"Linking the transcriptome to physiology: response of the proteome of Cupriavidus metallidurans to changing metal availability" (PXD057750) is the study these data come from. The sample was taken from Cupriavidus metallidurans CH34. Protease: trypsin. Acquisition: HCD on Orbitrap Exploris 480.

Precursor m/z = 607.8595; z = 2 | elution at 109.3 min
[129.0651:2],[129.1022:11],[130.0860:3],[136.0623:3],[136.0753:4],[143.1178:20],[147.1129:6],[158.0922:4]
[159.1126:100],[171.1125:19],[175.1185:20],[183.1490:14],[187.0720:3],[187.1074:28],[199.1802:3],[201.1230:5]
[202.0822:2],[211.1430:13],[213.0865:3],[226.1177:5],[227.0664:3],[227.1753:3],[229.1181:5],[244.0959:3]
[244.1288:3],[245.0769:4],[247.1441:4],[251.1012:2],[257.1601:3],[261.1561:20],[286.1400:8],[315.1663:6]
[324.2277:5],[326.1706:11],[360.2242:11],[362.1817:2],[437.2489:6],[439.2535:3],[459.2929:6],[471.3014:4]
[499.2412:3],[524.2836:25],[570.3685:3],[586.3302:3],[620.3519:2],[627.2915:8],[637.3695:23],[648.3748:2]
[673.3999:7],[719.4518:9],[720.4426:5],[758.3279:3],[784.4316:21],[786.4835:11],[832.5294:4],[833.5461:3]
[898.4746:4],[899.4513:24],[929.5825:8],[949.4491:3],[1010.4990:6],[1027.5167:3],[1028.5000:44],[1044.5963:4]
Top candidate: VADPLIFVVNK (almost certain)
Elemental formula: C58H95N13O15
Calculated monoisotopic mass: 1213.7071 Da
Precursor mass error: -2.1 ppm
Share of listed intensity explained: 21%
Bond coverage: 8 of 10
Protein: TRAP dicarboxylate transporter, DctP subunit (Rmet_1150, Q1LP90)
Location: 240-250
Organism: Cupriavidus metallidurans
Measured neutral mass: 1213.704 Da
Fragment assignments:
261.1561	y2
143.1178	a2
171.1125	b2
129.1022	y1-H2O
360.2242	y3
719.4518	y6
286.1400	b3
929.5825	y8
147.1129	y1
459.2929	y4
832.5294	y7
130.0860	y1-NH3
244.1288	y2-NH3